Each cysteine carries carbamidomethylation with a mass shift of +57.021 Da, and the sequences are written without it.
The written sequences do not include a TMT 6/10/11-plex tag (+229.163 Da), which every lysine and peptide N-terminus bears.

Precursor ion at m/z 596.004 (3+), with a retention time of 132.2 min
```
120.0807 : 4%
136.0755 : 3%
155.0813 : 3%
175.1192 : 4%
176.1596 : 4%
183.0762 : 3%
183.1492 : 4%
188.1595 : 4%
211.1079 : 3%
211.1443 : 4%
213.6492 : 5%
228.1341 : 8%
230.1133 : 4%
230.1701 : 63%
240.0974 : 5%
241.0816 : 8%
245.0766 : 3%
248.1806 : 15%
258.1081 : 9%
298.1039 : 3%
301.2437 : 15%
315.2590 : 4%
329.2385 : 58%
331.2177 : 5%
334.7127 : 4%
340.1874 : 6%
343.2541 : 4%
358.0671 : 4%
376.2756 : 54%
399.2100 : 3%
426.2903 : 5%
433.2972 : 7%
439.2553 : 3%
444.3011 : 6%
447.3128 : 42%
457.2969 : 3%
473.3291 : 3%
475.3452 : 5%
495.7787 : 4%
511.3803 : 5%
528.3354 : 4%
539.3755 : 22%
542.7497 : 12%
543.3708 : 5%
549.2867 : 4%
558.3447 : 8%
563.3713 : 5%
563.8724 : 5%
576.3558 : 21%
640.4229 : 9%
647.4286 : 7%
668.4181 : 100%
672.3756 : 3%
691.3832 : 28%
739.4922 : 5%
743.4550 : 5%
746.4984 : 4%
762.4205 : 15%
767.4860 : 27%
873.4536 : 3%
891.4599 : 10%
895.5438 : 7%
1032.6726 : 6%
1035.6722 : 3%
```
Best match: VPLEVQEADEAK
How sure: 99%
PTMs: only the fixed ones; Chemical formula: C73[13C]8H134N16[15N]2O26; Explained intensity: 76%; Protein's organism: Homo sapiens; Neutral mass: 1784.990 Da
Peaks accounted for: 183.1492 [internal PL-CO]; 211.1443 [internal PL]; 228.1341 [internal VQ]; 230.1133 [internal QE-CO]; 230.1701 [tag ion]; 240.0974 [internal QE-H2O]; 245.0766 [internal DE]; 258.1081 [internal QE]; 301.2437 [a1]; 329.2385 [b1]; 340.1874 [internal PLE]; 376.2756 [y1]; 426.2903 [b2]; 439.2553 [internal PLEV]; 447.3128 [y2]; 511.3803 [a3]; 539.3755 [b3]; 558.3447 [y3-H2O]; 576.3558 [y3]; 640.4229 [a4]; 668.4181 [b4]; 691.3832 [y4]; 739.4922 [a5]; 762.4205 [y5]; 767.4860 [b5]; 873.4536 [y6-H2O]; 891.4599 [y6]; 895.5438 [b6]

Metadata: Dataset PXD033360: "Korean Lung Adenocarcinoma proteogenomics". The sample originates from Homo sapiens. Sample details: material: lung tissue; clinical group: never-smoker lung adenocarcinoma without EGFR or ALK alteration; extract: tryptic peptides, high-pH reversed-phase fraction, global proteome; fraction: 3. The peptides result from digestion with trypsin. The mass spectrometer used was Q Exactive, with HCD as the fragmentation method.